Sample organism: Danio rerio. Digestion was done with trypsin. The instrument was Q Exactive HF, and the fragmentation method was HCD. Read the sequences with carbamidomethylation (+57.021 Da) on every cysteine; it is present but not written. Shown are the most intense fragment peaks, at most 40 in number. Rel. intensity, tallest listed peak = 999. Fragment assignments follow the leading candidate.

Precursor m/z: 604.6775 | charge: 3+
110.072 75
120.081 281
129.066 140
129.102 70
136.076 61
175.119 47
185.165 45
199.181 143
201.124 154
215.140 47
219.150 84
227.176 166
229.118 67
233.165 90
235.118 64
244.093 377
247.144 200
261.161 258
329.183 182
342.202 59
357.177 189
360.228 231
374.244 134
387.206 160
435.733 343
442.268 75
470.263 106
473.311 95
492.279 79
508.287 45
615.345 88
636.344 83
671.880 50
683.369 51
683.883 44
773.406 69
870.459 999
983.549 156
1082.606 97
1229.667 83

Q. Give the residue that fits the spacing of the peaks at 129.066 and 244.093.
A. Observed difference: 115.027. Matching residue: aspartate (D). Residue mass: 115.027.

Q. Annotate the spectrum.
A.
m/z 175.119: y1 +R
m/z 508.287: y4 +FVS
m/z 636.344: y5 +Q
m/z 773.406: y6 +H
m/z 387.206: y6(2+)
m/z 870.459: y7 +P
m/z 435.733: y7(2+)
m/z 983.549: y8 +I
m/z 492.279: y8(2+)
m/z 1082.606: y9 +V
m/z 1229.667: y10 +F
m/z 615.345: y10(2+)
m/z 671.880: y11(2+) +I
m/z 129.066: b2 +GA
m/z 244.093: b3 +D
m/z 357.177: b4 +I
m/z 470.263: b5 +L
m/z 329.183: a4
m/z 442.268: a5
m/z 199.181: IL-CO internal
m/z 201.124: DI-CO internal
m/z 219.150: FV-CO internal
m/z 227.176: IL internal
m/z 229.118: DI internal
m/z 233.165: IF-CO internal
m/z 235.118: PH internal
m/z 247.144: FV internal
m/z 261.161: IF internal
m/z 342.202: DIL internal
m/z 360.228: IFV internal
m/z 374.244: LIF internal
m/z 473.311: LIFV internal
m/z 110.072: Imm-H
m/z 120.081: Imm-F

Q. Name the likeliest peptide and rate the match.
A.
1) GADILIFVIPHQFVSR (99%)

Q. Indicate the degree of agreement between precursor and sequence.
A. With a calculated m/z of 604.6771, the error comes to +0.7 ppm.